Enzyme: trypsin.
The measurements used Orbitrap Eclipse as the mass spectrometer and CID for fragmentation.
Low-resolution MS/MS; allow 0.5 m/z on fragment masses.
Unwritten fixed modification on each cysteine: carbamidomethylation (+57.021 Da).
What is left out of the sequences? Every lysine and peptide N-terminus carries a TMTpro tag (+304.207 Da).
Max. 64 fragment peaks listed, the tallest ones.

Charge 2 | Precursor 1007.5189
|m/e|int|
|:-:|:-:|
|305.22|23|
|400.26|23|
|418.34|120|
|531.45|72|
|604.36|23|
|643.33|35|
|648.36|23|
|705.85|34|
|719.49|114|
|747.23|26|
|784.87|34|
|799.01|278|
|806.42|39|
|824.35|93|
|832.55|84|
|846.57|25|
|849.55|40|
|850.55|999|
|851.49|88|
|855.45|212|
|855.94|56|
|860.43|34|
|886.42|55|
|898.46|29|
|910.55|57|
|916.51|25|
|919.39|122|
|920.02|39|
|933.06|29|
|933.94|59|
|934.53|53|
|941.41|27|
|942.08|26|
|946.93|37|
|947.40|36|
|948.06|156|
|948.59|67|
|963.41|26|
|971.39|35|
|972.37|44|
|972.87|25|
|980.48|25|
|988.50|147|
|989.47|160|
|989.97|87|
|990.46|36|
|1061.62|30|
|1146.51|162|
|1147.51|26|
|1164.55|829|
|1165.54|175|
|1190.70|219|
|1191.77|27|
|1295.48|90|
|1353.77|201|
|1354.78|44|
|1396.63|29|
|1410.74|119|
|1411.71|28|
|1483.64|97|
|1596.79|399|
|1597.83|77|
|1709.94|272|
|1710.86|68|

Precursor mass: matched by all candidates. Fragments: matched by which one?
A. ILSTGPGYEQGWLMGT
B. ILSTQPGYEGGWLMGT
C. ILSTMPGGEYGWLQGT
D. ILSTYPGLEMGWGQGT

The answer is ILSTMPGGEYGWLQGT, option C.

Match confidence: almost certain
Peaks accounted for: 305.22 [y3] | 400.26 [y4-H2O] | 418.34 [b1 or y4] | 531.45 [b2] | 604.36 [y5] | 643.33 [y6-H2O] | 719.49 [b4] | 806.42 [y7-H2O] | 824.35 [y7] | 832.55 [b5-H2O] | 850.55 [b5] | 851.49 [b5 isotope] | 1061.62 [b8] | 1146.51 [y11-H2O] | 1164.55 [y11] | 1165.54 [y11 isotope] | 1190.70 [b9] | 1191.77 [b9 isotope] | 1295.48 [y12] | 1353.77 [b10] | 1354.78 [b10 isotope] | 1396.63 [y13] | 1410.74 [b11] | 1411.71 [b11 isotope] | 1483.64 [y14] | 1596.79 [y15] | 1597.83 [y15 isotope] | 1709.94 [b13] | 1710.86 [b13 isotope]